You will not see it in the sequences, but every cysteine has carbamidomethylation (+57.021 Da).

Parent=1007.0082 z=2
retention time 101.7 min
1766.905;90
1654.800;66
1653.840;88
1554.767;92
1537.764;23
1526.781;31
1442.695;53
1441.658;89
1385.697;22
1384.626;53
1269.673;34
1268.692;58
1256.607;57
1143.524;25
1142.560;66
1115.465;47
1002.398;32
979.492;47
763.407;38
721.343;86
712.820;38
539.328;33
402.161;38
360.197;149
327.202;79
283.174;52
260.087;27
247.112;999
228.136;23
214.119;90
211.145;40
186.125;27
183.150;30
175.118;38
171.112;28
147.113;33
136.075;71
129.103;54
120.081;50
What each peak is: Imm-Y 136.075 | int IG 171.112 | int LP-CO 183.150 | a2+ 186.125 | int LP 211.145 | b2+ 214.119 | int NL 228.136 | y2+ 247.112 | b3+ 327.202 | y3+ 360.197 | b13-NH3++ 712.820 | b13++ 721.343 | b7+ 763.407 | b9+ 979.492 | b10+ 1142.560 | b11+ 1256.607 | b12+ 1384.626 | b13+ 1441.658 | b14+ 1554.767 | b15+ 1653.840 | b16+ 1766.905
Proposed peptides:
1) VNLIGEHTDYNQGLVLPM, 99%
Modifications: none | Monoisotopic mass: 2012.0037 Da | Precursor error: -0.9 ppm | Explained intensity: 76% | Bonds covered: 11 of 17 | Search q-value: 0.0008 | Source protein: Galactokinase (Galk1, A0A8I6ARU6) | Position in protein: 38-55 | Peptide ends: one end was not made by the enzyme | Order not shown by the fragments: V1-N2, I4-H7, T8-D9, P17-M18

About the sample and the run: Sample from Rattus norvegicus. Sample conditions: material: neonatal cardiomyocyte and sympathetic neuron co-culture cells; treatment: co-culture with sympathetic stellate neurons. Protease used: trypsin. The experiment used Q Exactive as its mass spectrometer.